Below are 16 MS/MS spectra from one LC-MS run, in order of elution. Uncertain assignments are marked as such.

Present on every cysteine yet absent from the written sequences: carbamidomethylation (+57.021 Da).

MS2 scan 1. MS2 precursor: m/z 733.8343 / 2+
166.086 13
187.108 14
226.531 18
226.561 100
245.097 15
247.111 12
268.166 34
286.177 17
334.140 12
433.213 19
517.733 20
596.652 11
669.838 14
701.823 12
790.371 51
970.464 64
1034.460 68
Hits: {"VSVM(+15.99)PM(+15.99)PNSSTER": "90%"}
Mass error: -0.0 ppm
Backbone bonds with an ion: 4 of 12
Peak identities: 1034.460: y9+ | 970.464: y9-CH4SO+ | 790.371: y7+ | 268.166: b3-H2O+ | 517.733: y9++ | 433.213: b4+ | 286.177: b3+ | 245.097: int. M(+15.99)P | 187.108: b2+ | 247.111: int. VM(+15.99)

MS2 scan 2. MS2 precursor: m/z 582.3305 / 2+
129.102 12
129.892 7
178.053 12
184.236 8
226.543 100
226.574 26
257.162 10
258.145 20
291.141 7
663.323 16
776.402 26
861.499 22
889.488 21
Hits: {"RYTNQLIQK": "90%"}
Mass error: +0.5 ppm
Backbone bonds with an ion: 3 of 8
Peak identities: 776.402: b6+ | 861.499: a7+ | 889.488: b7+ | 258.145: y2-NH3+ | 663.323: b5+ | 129.102: y1-H2O+ | 257.162: y2-H2O+

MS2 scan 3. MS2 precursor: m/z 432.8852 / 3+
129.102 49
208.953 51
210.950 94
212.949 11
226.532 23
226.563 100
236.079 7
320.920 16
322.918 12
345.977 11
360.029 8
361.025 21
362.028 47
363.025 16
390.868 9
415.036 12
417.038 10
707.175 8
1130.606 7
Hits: no reliable match

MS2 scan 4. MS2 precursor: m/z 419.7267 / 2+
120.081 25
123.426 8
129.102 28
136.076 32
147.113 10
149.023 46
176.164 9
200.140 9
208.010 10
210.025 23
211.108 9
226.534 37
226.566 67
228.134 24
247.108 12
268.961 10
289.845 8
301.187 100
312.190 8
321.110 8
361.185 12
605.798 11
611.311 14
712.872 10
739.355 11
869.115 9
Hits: no reliable match

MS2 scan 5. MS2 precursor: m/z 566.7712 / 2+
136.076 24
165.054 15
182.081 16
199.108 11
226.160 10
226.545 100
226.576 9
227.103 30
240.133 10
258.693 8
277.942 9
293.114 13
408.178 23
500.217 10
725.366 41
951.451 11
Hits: {"KPAAPEMPEY": "60%", "none of these": "40%"}
Peak identities: 725.366: b7+ | 136.076: Y immonium | 408.178: y3+ | 182.081: y1+ | 293.114: y2-H2O+ | 951.451: b9+ | 240.133: int. PAA

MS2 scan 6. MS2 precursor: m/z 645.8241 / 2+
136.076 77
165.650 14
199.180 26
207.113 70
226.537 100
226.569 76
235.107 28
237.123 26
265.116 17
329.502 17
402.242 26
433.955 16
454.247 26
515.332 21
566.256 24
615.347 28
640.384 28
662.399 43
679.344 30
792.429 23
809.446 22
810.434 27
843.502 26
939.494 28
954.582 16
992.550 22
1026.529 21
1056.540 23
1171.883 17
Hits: {"AYTYILTM(+15.99)GNK": "90%"}
Mass error: +0.8 ppm
Backbone bonds with an ion: 4 of 10
Peak identities: 136.076: Y immonium | 207.113: a2+ | 679.344: y6+ | 615.347: y6-CH4SO+ | 235.107: b2+ | 566.256: y5+ | 1056.540: y9+ | 792.429: y7+

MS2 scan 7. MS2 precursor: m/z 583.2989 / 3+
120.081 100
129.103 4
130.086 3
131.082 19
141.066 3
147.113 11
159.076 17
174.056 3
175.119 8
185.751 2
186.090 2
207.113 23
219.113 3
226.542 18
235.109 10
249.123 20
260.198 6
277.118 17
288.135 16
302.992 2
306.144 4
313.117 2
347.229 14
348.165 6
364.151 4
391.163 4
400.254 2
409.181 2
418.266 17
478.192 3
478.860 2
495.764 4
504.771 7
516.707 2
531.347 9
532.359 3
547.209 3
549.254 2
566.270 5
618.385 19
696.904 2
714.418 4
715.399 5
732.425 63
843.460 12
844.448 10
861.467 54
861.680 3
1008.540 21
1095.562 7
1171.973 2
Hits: unknown

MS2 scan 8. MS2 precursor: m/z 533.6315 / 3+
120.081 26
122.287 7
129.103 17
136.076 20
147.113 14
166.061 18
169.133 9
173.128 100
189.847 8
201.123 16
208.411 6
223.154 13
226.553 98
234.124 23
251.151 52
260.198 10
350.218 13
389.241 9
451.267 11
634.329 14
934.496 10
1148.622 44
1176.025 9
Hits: {"TVLHPVEGTYIELK": "90%"}
Mass error: +0.7 ppm
Backbone bonds with an ion: 6 of 13
Peak identities: 173.128: a2+ | 251.151: int. LH | 1148.622: y10+ | 136.076: Y immonium | 129.103: y1-H2O+ | 201.123: b2+ | 147.113: y1+ | 223.154: int. LH-CO | 350.218: int. VLH | 451.267: b4+ | 934.496: b9+ | 260.198: y2+ | 389.241: y3+

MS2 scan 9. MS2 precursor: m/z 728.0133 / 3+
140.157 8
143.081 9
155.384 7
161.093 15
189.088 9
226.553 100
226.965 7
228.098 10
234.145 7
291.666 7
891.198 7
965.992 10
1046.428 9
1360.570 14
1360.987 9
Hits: {"STGALVGVHPFGGFNM(+15.99)SGTDSK": "60%", "none of these": "40%"}
Peak identities: 161.093: a2+ | 1360.570: y13+ | 228.098: b3-H2O+ | 189.088: b2+ | 234.145: y2+

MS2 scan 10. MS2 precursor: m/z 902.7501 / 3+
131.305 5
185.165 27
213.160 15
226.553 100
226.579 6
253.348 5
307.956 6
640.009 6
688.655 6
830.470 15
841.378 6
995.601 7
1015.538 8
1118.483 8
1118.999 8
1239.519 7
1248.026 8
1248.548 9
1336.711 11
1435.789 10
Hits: {"LVEEFDISRQEQDEFAYNSQMK": "60%", "none of these": "40%"}
Peak identities: 185.165: a2+ | 213.160: b2+ | 1118.483: y18++ | 841.378: y7+

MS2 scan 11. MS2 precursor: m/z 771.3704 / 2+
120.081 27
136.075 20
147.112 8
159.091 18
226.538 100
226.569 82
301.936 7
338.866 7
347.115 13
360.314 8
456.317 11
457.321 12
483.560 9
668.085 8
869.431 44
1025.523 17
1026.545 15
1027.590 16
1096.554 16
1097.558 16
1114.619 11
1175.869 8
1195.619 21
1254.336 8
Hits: {"WCVAGVPNPEWAR": "90%"}
Mass error: +1.1 ppm
Backbone bonds with an ion: 4 of 12
Peak identities: 869.431: y7+ | 1195.619: y11+ | 159.091: W immonium | 1025.523: y9+ | 1097.558: y10+ isotope | 1096.554: y10+ | 347.115: b2+

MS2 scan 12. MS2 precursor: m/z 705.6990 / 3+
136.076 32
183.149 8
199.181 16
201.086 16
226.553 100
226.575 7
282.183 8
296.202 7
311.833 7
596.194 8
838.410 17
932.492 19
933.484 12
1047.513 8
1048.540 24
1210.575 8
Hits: {"IIIM(+15.99)AFSIYDPNEYKGPK": "60%", "none of these": "40%"}
Peak identities: 136.076: Y immonium | 932.492: y8+ | 199.181: a2+ | 1210.575: y10+ | 1047.513: y9+

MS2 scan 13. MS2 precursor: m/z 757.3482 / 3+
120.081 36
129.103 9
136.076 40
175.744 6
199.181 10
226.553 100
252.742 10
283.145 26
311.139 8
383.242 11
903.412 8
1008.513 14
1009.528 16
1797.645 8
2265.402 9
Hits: {"FYGDVSDEYSVSDFYLHVK": "60%", "none of these": "40%"}
Peak identities: 136.076: Y immonium | 120.081: F immonium | 283.145: a2+ | 1008.513: y8+ | 383.242: y3+ | 129.103: y1-H2O+ | 311.139: b2+

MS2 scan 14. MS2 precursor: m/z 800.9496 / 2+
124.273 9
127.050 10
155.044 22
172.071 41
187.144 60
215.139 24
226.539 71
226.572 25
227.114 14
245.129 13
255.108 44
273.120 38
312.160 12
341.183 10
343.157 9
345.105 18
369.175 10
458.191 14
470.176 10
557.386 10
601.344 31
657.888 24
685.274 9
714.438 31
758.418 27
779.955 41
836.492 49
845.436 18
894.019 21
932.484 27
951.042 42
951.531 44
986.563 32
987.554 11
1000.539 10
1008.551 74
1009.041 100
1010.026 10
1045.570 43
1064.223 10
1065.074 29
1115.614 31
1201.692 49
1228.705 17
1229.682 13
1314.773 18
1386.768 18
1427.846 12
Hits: {"TLSALESDNLLLVGR": "75%", "none of these": "25%"}
Peak identities: 187.144: a2+ | 986.563: y9+ | 1115.614: y10+ | 215.139: b2+ | 1386.768: y13+ | 1228.705: y11+ | 557.386: y5+

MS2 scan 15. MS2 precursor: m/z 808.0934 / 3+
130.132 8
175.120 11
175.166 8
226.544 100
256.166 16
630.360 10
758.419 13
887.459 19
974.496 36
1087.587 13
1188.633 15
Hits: {"VGVLISSGM(+15.99)GGFLTLSEQNEVLR": "90%"}
Mass error: +0.4 ppm
Backbone bonds with an ion: 8 of 22
Peak identities: 974.496: b11+ | 887.459: y7+ | 256.166: b3+ | 1188.633: y10+ | 1087.587: y9+ | 758.419: y6+ | 175.120: y1+ | 630.360: y5+

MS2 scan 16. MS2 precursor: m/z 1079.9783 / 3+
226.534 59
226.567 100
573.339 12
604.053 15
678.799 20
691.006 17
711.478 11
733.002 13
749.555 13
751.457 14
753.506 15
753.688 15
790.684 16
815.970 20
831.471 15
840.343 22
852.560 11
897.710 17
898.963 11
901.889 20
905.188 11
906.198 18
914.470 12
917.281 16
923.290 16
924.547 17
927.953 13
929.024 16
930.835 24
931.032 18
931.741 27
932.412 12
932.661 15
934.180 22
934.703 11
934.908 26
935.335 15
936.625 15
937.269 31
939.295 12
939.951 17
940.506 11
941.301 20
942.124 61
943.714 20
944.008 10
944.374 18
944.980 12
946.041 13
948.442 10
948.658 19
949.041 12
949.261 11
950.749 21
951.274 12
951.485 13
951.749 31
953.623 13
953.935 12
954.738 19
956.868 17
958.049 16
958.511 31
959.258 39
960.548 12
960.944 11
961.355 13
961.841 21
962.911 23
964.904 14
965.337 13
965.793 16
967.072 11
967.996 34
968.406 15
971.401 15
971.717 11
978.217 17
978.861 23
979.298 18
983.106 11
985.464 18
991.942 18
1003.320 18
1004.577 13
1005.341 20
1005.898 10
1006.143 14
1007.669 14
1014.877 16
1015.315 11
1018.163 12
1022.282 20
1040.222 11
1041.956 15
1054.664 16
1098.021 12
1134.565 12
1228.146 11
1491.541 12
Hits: unassigned

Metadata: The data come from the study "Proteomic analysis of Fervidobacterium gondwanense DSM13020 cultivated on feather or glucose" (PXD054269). Material from Fervidobacterium gondwanense DSM 13020 was analysed. Sample conditions: strain: DSM 13020; genome: CP126501. The digest was prepared with trypsin. MS used: Orbitrap Exploris 480.